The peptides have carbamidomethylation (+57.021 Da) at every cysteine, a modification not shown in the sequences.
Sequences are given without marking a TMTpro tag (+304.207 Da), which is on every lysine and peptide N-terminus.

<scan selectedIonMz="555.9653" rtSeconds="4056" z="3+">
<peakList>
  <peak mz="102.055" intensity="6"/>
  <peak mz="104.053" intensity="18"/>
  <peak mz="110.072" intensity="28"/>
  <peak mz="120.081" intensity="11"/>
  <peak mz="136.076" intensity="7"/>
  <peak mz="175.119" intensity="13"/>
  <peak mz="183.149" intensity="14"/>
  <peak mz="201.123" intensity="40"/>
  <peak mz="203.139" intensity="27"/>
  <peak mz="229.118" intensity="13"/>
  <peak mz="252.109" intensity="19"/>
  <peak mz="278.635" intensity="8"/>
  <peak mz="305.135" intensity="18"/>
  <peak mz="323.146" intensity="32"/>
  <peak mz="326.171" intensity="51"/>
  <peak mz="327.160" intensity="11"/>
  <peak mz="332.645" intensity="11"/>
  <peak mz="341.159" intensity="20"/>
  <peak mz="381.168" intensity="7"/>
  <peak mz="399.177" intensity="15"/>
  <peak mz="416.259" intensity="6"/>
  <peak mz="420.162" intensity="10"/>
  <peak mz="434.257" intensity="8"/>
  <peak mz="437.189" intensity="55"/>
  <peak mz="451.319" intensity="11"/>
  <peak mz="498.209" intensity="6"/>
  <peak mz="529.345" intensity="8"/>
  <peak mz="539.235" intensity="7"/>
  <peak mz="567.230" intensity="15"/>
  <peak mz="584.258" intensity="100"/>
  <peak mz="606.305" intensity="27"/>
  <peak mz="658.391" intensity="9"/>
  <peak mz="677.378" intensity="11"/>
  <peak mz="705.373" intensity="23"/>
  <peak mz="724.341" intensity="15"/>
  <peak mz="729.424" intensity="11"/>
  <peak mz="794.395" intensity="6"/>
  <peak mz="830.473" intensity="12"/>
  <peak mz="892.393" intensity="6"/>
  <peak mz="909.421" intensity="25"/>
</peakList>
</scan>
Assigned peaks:
| m/z | ion |
|---|---|
| 102.06 | imm E |
| 104.05 | imm M |
| 175.12 | y1 |
| 416.26 | y3 |
| 434.26 | b1 |
| 529.35 | y4 |
| 606.31 | b3 |
| 658.39 | y5 |
| 677.38 | a4 |
| 705.37 | b4 |
| 729.42 | y6 |
| 830.47 | y7 |
Ranking:
- EDGVMTAELLQR, 99%
Mods: only the fixed ones | Elemental formula: C64[13C]7H121N17[15N]2O24S | Monoisotopic mass: 1664.8728 Da | Precursor mass error: +0.8 ppm | Backbone bonds with an ion: 9 of 11 | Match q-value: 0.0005 | Neutral mass: 1664.874 Da

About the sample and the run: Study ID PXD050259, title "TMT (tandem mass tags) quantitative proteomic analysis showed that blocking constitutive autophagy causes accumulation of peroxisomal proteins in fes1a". In terms of species, the sample is from Arabidopsis thaliana. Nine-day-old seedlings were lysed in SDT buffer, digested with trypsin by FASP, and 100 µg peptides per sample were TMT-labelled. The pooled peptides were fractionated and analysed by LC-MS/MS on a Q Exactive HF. enzyme=trypsin. Acquisition: HCD on Q Exactive HF.